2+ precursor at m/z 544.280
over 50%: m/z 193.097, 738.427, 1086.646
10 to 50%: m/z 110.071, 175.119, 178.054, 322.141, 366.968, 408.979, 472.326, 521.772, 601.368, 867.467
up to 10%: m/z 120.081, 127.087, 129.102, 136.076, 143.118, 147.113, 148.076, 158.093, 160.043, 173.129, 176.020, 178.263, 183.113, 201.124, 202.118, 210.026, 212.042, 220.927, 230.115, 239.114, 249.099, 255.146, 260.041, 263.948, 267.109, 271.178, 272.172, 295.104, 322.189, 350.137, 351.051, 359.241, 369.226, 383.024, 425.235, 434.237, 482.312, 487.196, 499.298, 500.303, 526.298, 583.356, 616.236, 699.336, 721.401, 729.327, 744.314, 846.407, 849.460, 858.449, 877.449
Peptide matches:
#1 [Carbamidomethyl]-YEHELALR, probability 85%
PTMs: carbamidomethylation on the N-terminus
Chemical formula: C48H74N14O15
Calculated mass: 1086.5458 Da
Explained intensity: 55%
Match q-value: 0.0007
Precursor neutral mass: 1086.545 Da
Residues the ladder does not order: A6-L7
Annotation:
110.071	imm(H)
136.076	imm(Y)
158.093	y1-NH3
175.119	y1
193.097	a1
239.114	int. EH-CO
249.099	int. EH-H2O
267.109	int. EH
271.178	y2-NH3
322.141	a2
350.137	b2
359.241	y3
425.235	y7-H2O++
434.237	y7++
472.326	y4
487.196	b3
583.356	y5-H2O
601.368	y5
616.236	b4
721.401	y6-NH3
729.327	b5
738.427	y6
849.460	y7-H2O
867.467	y7

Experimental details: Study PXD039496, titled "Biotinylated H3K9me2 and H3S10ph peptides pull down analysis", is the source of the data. Organism of origin: Mus musculus. The sample: strain: EGFP-SSC cell line; material: spermatogonial stem cell lysate; time: 48 h differentiation co-culture; extract: biotin-streptavidin peptide pull-down, on-bead digest. Protease used: trypsin. The mass spectrometer was Orbitrap Fusion Lumos. Multiply charged fragments may be listed at their singly charged m/z, since the data were charge-deconvoluted.